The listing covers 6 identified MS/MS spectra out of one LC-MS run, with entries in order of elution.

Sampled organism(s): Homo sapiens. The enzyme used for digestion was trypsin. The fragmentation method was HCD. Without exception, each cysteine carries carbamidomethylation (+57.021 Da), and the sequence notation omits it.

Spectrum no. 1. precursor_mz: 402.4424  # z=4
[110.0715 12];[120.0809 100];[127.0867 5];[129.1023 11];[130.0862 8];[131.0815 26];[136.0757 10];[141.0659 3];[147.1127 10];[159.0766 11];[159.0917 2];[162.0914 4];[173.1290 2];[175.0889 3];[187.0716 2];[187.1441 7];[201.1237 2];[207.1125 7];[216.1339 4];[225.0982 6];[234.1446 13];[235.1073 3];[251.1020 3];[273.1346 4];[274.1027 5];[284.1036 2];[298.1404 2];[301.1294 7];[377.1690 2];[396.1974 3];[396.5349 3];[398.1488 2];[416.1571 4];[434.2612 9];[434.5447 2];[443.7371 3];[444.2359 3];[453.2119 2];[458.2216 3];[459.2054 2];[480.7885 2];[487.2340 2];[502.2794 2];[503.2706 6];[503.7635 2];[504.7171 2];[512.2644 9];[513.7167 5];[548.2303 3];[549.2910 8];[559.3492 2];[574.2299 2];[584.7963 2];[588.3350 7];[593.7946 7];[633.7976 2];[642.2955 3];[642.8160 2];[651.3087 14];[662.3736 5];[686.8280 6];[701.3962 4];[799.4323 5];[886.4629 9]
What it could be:
- FSADYHSHLDSLSK (0.99)
Mass error: -1.1 ppm | Protein's organism: Homo sapiens | Precursor neutral mass: 1605.740 Da
Identified fragments: 147.1127 [y1], 234.1446 [y2], 434.2612 [y4], 549.2910 [y5], 662.3736 [y6], 799.4323 [y7], 886.4629 [y8], 443.7371 [y8(2+)], 512.2644 [y9(2+)], 593.7946 [y10(2+)], 396.1974 [y10(3+)], 651.3087 [y11(2+)], 434.5447 [y11(3+)], 686.8280 [y12(2+)], 458.2216 [y12(3+)], 487.2340 [y13(3+)], 235.1073 [b2], 129.1023 [y1-H2O], 130.0862 [y1-NH3], 216.1339 [y2-H2O], 584.7963 [y10-H2O(2+)], 207.1125 [a2], 131.0815 [SA-CO internal], 141.0659 [SA-H2O internal], 159.0766 [SA internal], 173.1290 [SL-CO internal], 187.0716 [AD internal], 201.1237 [SL internal], 225.0982 [HS internal], 273.1346 [YH-CO internal], 274.1027 [SAD internal], 301.1294 [YH internal], 416.1571 [DYH internal], 453.2119 [SHLD internal], 110.0715 [imm H], 120.0809 [imm F], 136.0757 [imm Y], 396.5349 [y10(3+)+i]

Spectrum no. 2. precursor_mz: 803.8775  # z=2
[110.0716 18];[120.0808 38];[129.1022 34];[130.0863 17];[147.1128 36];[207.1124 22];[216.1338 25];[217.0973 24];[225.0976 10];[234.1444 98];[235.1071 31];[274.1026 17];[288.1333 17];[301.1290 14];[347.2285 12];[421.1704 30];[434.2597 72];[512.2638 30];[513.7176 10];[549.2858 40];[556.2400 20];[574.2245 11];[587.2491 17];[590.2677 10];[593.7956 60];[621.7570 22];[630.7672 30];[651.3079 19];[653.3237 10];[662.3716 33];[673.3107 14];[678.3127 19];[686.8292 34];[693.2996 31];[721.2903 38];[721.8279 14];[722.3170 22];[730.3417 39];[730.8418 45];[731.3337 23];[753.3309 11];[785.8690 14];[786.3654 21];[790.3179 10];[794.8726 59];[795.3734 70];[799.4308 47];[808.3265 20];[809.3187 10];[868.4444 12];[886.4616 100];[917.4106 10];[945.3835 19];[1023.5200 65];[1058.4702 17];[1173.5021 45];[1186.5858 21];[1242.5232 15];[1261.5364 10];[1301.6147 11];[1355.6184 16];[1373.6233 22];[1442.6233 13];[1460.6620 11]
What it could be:
- FSADYHSHLDSLSK (0.99)
Mass error: -1.2 ppm | Protein's organism: Homo sapiens | Precursor neutral mass: 1605.740 Da
Identified fragments: 147.1128 [y1], 234.1444 [y2], 347.2285 [y3], 434.2597 [y4], 549.2858 [y5], 662.3716 [y6], 799.4308 [y7], 886.4616 [y8], 1023.5200 [y9], 512.2638 [y9(2+)], 1186.5858 [y10], 593.7956 [y10(2+)], 1301.6147 [y11], 651.3079 [y11(2+)], 686.8292 [y12(2+)], 730.3417 [y13(2+)], 235.1071 [b2], 421.1704 [b4], 721.2903 [b6], 808.3265 [b7], 945.3835 [b8], 1058.4702 [b9], 1173.5021 [b10], 587.2491 [b10(2+)], 630.7672 [b11(2+)], 1373.6233 [b12], 129.1022 [y1-H2O], 130.0863 [y1-NH3], 216.1338 [y2-H2O], 868.4444 [y8-H2O], 217.0973 [b2-H2O], 288.1333 [b3-H2O], 790.3179 [b7-H2O], 1242.5232 [b11-H2O], 621.7570 [b11-H2O(2+)], 1442.6233 [b13-H2O], 721.8279 [b13-H2O(2+)], 207.1124 [a2], 693.2996 [a6], 794.8726 [p-H2O(2+)], 795.3734 [p-NH3(2+)], 225.0976 [HS internal], 274.1026 [SAD internal], 301.1290 [YH internal], 110.0716 [imm H], 120.0808 [imm F], 730.8418 [y13(2+)+i]

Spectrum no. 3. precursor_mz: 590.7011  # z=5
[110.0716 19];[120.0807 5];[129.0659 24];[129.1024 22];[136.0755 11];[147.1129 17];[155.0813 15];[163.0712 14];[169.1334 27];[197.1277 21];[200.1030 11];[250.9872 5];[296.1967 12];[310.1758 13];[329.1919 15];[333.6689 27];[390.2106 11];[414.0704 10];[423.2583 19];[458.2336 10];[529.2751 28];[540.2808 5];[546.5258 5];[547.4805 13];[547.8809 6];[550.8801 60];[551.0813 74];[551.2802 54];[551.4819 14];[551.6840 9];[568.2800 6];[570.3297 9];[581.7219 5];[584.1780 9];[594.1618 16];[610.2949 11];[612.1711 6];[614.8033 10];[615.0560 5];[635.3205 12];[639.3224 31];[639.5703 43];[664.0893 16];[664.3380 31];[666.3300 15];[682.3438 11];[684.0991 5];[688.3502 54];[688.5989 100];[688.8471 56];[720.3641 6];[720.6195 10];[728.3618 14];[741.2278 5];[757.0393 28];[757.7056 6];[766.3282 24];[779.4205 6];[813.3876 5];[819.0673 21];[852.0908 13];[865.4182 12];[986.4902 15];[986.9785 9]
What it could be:
- AGAPVVWSHNGRPVQEGEGLELHAEGPR (0.90)
Mass error: +1.7 ppm | Protein's organism: Homo sapiens | Precursor neutral mass: 2948.469 Da
Identified fragments: 329.1919 [y3], 458.2336 [y4], 529.2751 [y5], 666.3300 [y6], 333.6689 [y6(2+)], 779.4205 [y7], 390.2106 [y7(2+)], 682.3438 [y19(3+)], 757.0393 [y21(3+)], 819.0673 [y22(3+)], 852.0908 [y23(3+)], 550.8801 [y25(5+)], 129.0659 [b2], 200.1030 [b3], 110.0716 [imm H], 551.0813 [y25(5+)+i], 551.2802 [y25(5+)+2i], 551.4819 [y25(5+)+3i]

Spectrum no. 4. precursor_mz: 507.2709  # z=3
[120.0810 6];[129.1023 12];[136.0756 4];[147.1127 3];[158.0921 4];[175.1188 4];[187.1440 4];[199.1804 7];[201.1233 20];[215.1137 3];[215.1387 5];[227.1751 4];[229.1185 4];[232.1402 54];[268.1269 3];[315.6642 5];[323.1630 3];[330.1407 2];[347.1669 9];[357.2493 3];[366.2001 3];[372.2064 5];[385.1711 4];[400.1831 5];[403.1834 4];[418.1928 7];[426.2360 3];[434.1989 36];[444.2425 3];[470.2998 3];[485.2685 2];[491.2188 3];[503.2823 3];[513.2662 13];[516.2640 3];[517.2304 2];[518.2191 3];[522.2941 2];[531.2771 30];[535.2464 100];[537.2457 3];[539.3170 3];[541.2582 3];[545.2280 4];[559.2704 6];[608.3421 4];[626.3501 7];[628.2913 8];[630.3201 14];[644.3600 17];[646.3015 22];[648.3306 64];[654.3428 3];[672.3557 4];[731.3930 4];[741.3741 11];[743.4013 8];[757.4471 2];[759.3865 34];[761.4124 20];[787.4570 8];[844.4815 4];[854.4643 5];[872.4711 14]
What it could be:
- DIKSDSILLTSDGR (0.99)
Mass error: +1.3 ppm | Protein's organism: Homo sapiens | Precursor neutral mass: 1518.791 Da
Identified fragments: 175.1188 [y1], 232.1402 [y2], 347.1669 [y3], 434.1989 [y4], 535.2464 [y5], 268.1269 [y5(2+)], 648.3306 [y6], 761.4124 [y7], 229.1185 [b2], 444.2425 [b4], 559.2704 [b5], 646.3015 [b6], 759.3865 [b7], 872.4711 [b8], 158.0921 [y1-NH3], 215.1137 [y2-NH3], 330.1407 [y3-NH3], 517.2304 [y5-H2O], 518.2191 [y5-NH3], 630.3201 [y6-H2O], 315.6642 [y6-H2O(2+)], 743.4013 [y7-H2O], 372.2064 [y7-H2O(2+)], 426.2360 [b4-H2O], 541.2582 [b5-H2O], 628.2913 [b6-H2O], 741.3741 [b7-H2O], 854.4643 [b8-H2O], 201.1233 [a2], 531.2771 [a5], 731.3930 [a7], 844.4815 [a8], 187.1440 [LT-CO internal], 199.1804 [IL-CO internal], 215.1387 [LT internal], 227.1751 [IL internal], 403.1834 [SDSI internal], 418.1928 [KSDS internal]

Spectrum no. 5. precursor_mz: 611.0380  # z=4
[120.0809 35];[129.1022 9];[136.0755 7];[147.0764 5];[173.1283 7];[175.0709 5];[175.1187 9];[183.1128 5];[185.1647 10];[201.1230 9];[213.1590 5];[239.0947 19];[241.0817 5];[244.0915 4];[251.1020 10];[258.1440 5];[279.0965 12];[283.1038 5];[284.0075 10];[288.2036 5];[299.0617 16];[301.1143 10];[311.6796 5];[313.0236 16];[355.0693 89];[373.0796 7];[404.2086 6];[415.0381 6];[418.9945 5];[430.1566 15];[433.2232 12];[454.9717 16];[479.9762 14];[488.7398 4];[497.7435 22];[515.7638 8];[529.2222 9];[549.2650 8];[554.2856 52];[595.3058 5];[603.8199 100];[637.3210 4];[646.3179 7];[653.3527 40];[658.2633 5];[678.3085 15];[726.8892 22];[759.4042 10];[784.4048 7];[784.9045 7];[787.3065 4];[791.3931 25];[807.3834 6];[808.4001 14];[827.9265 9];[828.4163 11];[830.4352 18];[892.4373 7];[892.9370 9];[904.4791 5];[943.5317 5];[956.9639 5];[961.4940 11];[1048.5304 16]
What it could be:
- DGQEVEESDFVVLENEGPHRR (0.99)
Mass error: -1.1 ppm | Protein's organism: Homo sapiens | Precursor neutral mass: 2440.123 Da
Identified fragments: 175.1187 [y1], 311.6796 [y5(2+)], 433.2232 [y7(2+)], 497.7435 [y8(2+)], 554.2856 [y9(2+)], 603.8199 [y10(2+)], 653.3527 [y11(2+)], 726.8892 [y12(2+)], 784.4048 [y13(2+)], 827.9265 [y14(2+)], 892.4373 [y15(2+)], 956.9639 [y16(2+)], 301.1143 [b3], 430.1566 [b4], 529.2222 [b5], 658.2633 [b6], 787.3065 [b7], 488.7398 [y8-H2O(2+)], 283.1038 [b3-H2O], 185.1647 [VL-CO internal], 213.1590 [VL internal], 244.0915 [EN internal], 120.0809 [imm F], 784.9045 [y13(2+)+i], 892.9370 [y15(2+)+i]

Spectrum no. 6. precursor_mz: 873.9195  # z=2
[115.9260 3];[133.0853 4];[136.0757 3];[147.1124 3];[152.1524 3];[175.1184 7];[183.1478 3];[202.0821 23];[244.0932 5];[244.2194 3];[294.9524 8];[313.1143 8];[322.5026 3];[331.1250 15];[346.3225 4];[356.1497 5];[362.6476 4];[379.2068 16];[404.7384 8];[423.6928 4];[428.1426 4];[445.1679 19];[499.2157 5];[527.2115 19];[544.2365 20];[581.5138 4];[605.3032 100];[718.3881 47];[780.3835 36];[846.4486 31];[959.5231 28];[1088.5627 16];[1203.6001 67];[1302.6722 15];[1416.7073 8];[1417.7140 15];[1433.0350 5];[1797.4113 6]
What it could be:
- NSENVDELQLPEGFR (0.99)
Mass error: +1.4 ppm | Protein's organism: Homo sapiens | Precursor neutral mass: 1745.824 Da
Identified fragments: 175.1184 [y1], 379.2068 [y3], 605.3032 [y5], 718.3881 [y6], 846.4486 [y7], 959.5231 [y8], 1088.5627 [y9], 1203.6001 [y10], 1302.6722 [y11], 1416.7073 [y12], 202.0821 [b2], 331.1250 [b3], 445.1679 [b4], 544.2365 [b5], 313.1143 [b3-H2O], 428.1426 [b4-NH3], 527.2115 [b5-NH3], 244.0932 [EN internal]